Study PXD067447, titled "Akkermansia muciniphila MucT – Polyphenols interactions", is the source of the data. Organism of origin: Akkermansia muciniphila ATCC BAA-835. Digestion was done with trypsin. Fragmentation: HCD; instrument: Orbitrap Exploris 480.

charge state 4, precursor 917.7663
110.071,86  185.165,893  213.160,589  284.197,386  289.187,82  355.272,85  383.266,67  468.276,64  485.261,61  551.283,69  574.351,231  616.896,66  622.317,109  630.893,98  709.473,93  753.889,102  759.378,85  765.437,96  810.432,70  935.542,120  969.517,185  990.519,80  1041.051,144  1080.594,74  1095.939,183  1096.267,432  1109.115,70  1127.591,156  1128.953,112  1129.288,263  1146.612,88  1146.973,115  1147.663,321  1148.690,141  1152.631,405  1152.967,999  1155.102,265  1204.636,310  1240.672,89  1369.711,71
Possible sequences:
- LVAVGLRPINNIVDITNFVLHELGTPLHAFDAAK, 0.99
Chemical formula: C169H271N45O46 | Calculated mass: 3667.0250 Da | Error: +3.0 ppm | Intensity explained: 85% | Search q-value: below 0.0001 | Observed mass: 3667.036 Da | Order taken from the database: L1-V2, G5-R7, P8-N11, D14-I15, N17-V19, G24-T25, P26-L27, F30-D31, A32-K34
Peak assignments:
- 110.071: imm H
- 185.165: a2
- 213.160: b2
- 284.197: b3
- 289.187: y3
- 355.272: a4
- 383.266: b4
- 485.261: y9^2
- 551.283: y5
- 574.351: b11^2
- 622.317: y6
- 630.893: b12^2
- 709.473: b7
- 753.889: y14^2
- 759.378: y7
- 810.432: y15^2
- 969.517: y9
- 990.519: y18^2
- 1041.051: y19^2
- 1095.939: y30^3
- 1096.267: y30^3 M+1
- 1127.591: y11
- 1128.953: y31^3
- 1129.288: y31^3 M+1
- 1152.631: y32^3
- 1152.967: y32^3 M+1
- 1155.102: y21^2
- 1204.636: y22^2
- 1240.672: y12
- 1369.711: y13